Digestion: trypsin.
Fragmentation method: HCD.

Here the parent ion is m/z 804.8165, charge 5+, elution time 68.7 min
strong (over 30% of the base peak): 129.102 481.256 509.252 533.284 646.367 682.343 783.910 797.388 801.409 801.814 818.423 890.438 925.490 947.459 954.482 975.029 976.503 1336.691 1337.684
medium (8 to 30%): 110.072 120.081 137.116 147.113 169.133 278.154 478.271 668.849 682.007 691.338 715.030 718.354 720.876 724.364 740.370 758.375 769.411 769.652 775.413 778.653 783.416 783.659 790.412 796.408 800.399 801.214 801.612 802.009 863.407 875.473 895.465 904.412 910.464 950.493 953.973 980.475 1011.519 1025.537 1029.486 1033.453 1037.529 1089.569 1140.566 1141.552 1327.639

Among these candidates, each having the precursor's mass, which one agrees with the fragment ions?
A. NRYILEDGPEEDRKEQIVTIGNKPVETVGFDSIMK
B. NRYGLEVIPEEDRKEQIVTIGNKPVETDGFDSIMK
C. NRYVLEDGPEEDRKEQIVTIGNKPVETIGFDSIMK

C fits best. Matching the b and y ions to the spectrum gives 6 for A, 6 for B and 22 for C.

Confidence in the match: firm
Assignments: y7 797.388; b7 890.438; y17++ 925.490; precursor-NH3^5 801.409; b8 947.459; y12 13C 1337.684; y1-H2O 129.102; precursor-NH3^5 13C2 801.814; y12 1336.691; b4 533.284; b5 646.367; y15++ 818.423; y18++ 975.029; y10 1140.566; precursor-NH3^5 13C 801.612; Imm-F 120.081; y9 1011.519; b18+++ 724.364; y2 278.154; y12++ 668.849; b6 775.413; y4 478.271; b27+++ 1037.529; y8 910.464; b17+++ 691.338; precursor-NH3^5 13C3 802.009; precursor-H2O^5 801.214; b6-NH3 758.375; y1 147.113; y6 740.370; b23+++ 895.465